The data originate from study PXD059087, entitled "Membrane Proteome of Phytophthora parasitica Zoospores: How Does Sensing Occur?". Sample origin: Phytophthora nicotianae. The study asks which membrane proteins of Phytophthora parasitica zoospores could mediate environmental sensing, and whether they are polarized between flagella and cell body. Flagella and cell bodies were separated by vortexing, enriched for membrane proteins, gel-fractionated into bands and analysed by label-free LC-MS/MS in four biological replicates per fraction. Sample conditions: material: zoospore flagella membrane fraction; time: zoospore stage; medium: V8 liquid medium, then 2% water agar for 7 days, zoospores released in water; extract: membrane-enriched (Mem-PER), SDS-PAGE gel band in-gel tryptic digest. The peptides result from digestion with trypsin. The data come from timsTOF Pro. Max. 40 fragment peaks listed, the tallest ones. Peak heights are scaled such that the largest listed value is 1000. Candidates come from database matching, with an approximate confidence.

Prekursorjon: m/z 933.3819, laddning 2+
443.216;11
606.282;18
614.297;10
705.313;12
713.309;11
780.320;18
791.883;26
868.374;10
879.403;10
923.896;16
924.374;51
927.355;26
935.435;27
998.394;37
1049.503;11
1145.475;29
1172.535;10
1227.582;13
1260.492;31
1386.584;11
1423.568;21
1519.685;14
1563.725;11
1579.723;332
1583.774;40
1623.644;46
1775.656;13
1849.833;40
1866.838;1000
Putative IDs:
* ELAEYDFAM[Oxidation]DC[Carbamidomethyl]TGEAK [0.90]
PTMs: oxidation on M9 and carbamidomethylation on C11 | Calculated monoisotopic mass: 1864.7495 Da | Mass error: -0.2 ppm | Share of listed intensity explained: 16% | Bond coverage: 7 of 15 | Measured neutral mass: 1864.749 Da | Order taken from the database: E1-L2, A3-E4, D10-K16
What each peak is: y_7 (780.32), y_8 (927.36), y_9 (998.39), y_10 (1145.48), y_11 (1260.49), y_12 (1423.57), y_14 (1623.64), b_4 (443.22), b_5 (606.28), b_7 (868.37), parent-H2O++ (924.37)